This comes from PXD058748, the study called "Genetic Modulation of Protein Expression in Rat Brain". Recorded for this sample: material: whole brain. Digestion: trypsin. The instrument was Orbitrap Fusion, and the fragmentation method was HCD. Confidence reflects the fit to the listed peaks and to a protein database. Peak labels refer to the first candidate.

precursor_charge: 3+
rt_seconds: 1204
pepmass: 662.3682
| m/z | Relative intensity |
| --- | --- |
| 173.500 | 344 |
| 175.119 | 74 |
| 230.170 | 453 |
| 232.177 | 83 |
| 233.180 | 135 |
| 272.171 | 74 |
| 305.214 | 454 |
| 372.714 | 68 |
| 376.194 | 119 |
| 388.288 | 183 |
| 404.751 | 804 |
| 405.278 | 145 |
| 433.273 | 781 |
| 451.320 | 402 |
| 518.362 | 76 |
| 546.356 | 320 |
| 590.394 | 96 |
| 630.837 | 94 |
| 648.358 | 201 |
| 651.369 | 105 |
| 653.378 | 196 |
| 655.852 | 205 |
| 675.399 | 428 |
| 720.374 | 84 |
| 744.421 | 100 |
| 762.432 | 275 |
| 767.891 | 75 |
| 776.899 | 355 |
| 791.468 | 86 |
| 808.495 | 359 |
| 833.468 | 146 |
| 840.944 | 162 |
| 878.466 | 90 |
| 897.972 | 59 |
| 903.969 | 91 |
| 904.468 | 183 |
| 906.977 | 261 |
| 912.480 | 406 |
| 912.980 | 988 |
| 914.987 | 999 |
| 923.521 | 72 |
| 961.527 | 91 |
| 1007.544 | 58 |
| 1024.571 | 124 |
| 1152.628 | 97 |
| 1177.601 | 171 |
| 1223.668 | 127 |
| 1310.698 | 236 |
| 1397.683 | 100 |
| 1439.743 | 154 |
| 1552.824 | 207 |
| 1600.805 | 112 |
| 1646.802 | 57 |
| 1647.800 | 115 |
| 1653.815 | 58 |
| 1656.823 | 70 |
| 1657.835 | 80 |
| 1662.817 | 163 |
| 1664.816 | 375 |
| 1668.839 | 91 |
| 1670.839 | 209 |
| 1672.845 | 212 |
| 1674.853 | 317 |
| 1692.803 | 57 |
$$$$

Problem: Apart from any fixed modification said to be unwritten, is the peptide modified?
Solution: Yes, report a TMTpro tag on the N-terminus and a TMTpro tag on K12.

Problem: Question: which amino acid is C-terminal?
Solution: The residue is lysine (K).

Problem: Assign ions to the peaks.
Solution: {"451.320": "y1 +K(+304.21)", "808.495": "y4 +SNR", "404.751": "y4^2", "923.521": "y5 +D", "1024.571": "y6 +T", "1152.628": "y7 +Q", "1223.668": "y8 +A", "1310.698": "y9 +S", "655.852": "y9^2", "1439.743": "y10 +E", "720.374": "y10^2", "1552.824": "y11 +L", "433.273": "b1 +(+304.21)-Q", "546.356": "b2 +L", "675.399": "b3 +E", "762.432": "b4 +S", "833.468": "b5 +A", "961.527": "b6 +Q", "1177.601": "b8 +TD", "767.891": "b11^2 +SNR", "590.394": "y2-NH3", "791.468": "y4-NH3", "1007.544": "y6-NH3", "744.421": "b4-H2O", "405.278": "a1", "518.362": "a2", "305.214": "cleaved tag"}

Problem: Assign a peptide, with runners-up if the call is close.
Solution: (+304.21)-QLESAQTDSNRK(+304.21)
Estimated confidence: very high, 99%

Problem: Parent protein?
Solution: Kinesin heavy chain isoform 5C (Kif5c, P56536), residues 606 to 617.

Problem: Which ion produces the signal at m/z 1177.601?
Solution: The annotation at m/z 1177.601 is b8, which stands for the first 8 residues (QLESAQTD), charge 1+.

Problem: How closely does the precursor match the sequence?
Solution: The error is -0.3 ppm, given a calculated m/z of 662.3684.

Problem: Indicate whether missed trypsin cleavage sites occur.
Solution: 1, located after R11.